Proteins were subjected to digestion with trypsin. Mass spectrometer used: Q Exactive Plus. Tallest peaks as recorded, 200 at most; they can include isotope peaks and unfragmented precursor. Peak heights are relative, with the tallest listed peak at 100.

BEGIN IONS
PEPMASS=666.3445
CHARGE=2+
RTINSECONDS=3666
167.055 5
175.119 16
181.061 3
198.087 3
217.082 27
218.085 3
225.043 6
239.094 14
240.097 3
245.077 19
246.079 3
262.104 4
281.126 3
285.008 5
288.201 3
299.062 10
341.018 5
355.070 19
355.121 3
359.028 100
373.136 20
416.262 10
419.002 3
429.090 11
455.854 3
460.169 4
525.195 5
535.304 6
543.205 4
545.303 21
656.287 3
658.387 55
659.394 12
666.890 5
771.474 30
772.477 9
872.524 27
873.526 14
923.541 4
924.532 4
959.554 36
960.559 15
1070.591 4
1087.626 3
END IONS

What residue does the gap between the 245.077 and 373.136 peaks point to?
Subtraction gives 128.059, which matches the residue mass of glutamine (Q) (128.059).

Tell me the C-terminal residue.
R, arginine.

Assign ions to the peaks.
y1: 175.119
a2: 217.082
a2 13C: 218.085
b2: 245.077
b2 13C: 246.079
y2: 288.201
b3-H2O: 355.121
b3: 373.136
y3: 416.262
b4: 460.169
y9-H2O++: 535.304
b5-H2O: 543.205
y4: 545.303
b6-H2O: 656.287
y5: 658.387
y5 13C: 659.394
y6: 771.474
y6 13C: 772.477
y7: 872.524
y7 13C: 873.526
y8: 959.554
y8 13C: 960.559
y9-NH3: 1070.591
y9: 1087.626

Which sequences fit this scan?
DEQSTILEQLR - very strong

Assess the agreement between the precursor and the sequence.
By calculation the m/z is 666.3437, which means an error of +1.2 ppm.